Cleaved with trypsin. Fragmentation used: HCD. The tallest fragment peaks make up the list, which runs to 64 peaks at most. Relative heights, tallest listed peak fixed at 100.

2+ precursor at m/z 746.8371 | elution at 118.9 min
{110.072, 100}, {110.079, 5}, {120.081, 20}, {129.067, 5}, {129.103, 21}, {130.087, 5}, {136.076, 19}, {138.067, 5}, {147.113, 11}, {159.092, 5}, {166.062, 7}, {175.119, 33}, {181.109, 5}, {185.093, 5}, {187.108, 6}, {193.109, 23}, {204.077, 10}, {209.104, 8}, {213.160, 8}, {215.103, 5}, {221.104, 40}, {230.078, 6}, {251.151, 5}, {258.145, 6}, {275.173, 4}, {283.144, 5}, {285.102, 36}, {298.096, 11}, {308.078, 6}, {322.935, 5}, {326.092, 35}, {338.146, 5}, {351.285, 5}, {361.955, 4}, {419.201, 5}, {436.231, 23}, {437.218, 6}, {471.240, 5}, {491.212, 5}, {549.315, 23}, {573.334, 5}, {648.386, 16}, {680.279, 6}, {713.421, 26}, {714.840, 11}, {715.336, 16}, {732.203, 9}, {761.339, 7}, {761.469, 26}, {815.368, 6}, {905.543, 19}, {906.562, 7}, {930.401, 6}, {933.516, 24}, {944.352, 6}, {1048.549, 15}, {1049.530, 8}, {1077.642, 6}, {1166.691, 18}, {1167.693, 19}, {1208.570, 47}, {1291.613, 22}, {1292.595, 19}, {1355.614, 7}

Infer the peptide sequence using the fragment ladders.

Neutral precursor mass: 1491.660 Da, from m/z 746.8371 at charge 2+.

The y series goes from the C-terminus, and its starting value is water plus a proton (19.018):
y1 175.119: +156.101 = R
y3 436.231: +261.112 = tentatively F + N, order unknown
y4 549.315: +113.084 = L/I
y5 648.386: +99.071 = V
y6 761.469: +113.083 = L/I
y8 933.516: +172.047 = tentatively D + G, order unknown
y9 1048.549: +115.033 = D
y10 1208.570: +160.021 = C(+57.02)
y11 1355.614: +147.044 = M(+15.99)
How far from the last y ion to MH+? 137.05 = H

b ions, from the N-terminus, starting at a proton (1.007):
b2 285.102: +284.095 = tentatively H + M(+15.99), order unknown
b? 732.203: +447.101 = a gap, left open
b? 944.352: +212.149 = tentatively L/I + V, order unknown

Putting the steps together: HM(+15.99)C(+57.02)D<172.047>LVL<261.112>R. This is not a full sequence. Read L as L or I.

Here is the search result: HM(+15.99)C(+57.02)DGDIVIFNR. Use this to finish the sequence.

The gap of 172.047 is GD, calculated 172.048.
The gap of 261.112 is FN, calculated 261.111.
The whole peptide comes to 1491.660 Da, against 1491.660 measured.

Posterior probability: 99%
Fragment ions: 175.119 y(1); 436.231 y(3); 549.315 y(4); 648.386 y(5); 761.469 y(6); 933.516 y(8); 1048.549 y(9); 1208.570 y(10); 1355.614 y(11); 285.102 b(2); 732.203 b(6); 944.352 b(8); 419.201 y(3)-NH3; 1291.613 y(11)-CH4SO; 221.104 b(2)-CH4SO; 714.840 prec-CH4SO(2+); 213.160 internal IV; 110.072 H immonium; 120.081 F immonium; 715.336 prec-CH4SO(2+) iso1